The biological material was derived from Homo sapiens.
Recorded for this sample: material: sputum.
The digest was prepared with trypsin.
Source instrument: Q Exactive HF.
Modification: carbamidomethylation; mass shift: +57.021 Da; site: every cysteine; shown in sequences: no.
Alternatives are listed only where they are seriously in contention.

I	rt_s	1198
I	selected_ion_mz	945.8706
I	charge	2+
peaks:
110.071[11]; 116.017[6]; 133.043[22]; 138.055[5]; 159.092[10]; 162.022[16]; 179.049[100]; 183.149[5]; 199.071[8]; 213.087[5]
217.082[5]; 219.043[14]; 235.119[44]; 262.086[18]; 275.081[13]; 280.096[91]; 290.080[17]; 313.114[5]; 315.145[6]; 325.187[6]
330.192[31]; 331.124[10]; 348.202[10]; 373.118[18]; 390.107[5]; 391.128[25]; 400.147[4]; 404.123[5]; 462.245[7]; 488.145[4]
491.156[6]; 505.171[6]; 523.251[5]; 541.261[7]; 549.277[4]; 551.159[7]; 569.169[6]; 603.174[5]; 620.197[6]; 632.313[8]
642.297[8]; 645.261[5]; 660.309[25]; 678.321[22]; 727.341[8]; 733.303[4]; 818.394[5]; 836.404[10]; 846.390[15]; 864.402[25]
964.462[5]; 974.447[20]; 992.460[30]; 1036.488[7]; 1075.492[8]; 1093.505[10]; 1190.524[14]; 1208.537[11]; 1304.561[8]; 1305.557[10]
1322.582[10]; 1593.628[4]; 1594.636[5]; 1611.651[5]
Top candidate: HPINSEWQTDNCETC
P(correct): 99%
Other contenders: none in contention
Mods: only the fixed ones
Molecular formula: C76H111N23O30S2
Error: -2.2 ppm
Source protein: Beta-microseminoprotein (MSMB, P08118)
Taxon: Homo sapiens
Measured neutral mass: 1889.727 Da
Residues whose order the peaks leave open: H1-P2, C12-E13
Ions assigned: 110.071 -> imm(H) | 133.043 -> imm(C(cam)) | 159.092 -> imm(W) | 179.049 -> y1 | 199.071 -> SE-18 internal | 217.082 -> SE internal | 235.119 -> b2 | 262.086 -> y2-18 | 275.081 -> NC internal | 280.096 -> y2 | 290.080 -> CE internal | 313.114 -> NSE-18 internal | 315.145 -> WQ internal | 325.187 -> PIN internal | 330.192 -> b3-18 | 331.124 -> NSE internal | 348.202 -> b3 | 390.107 -> DNC internal | 391.128 -> y3-18 | 404.123 -> NCE internal | 462.245 -> b4 | 491.156 -> TDNC internal | 505.171 -> NCET internal | 541.261 -> PINSE internal | 549.277 -> b5 | 551.159 -> y4-18 | 569.169 -> y4 | 660.309 -> b6-18 | 678.321 -> b6 | 727.341 -> PINSEW internal | 836.404 -> a7 | 846.390 -> b7-18 | 864.402 -> b7 | 964.462 -> a8 | 974.447 -> b8-18 | 992.460 -> b8 | 1075.492 -> b9-18 | 1093.505 -> b9 | 1190.524 -> b10-18 | 1208.537 -> b10 | 1304.561 -> b11-18 | 1305.557 -> b11-17 | 1322.582 -> b11 | 1593.628 -> b13-18 | 1594.636 -> b13-17 | 1611.651 -> b13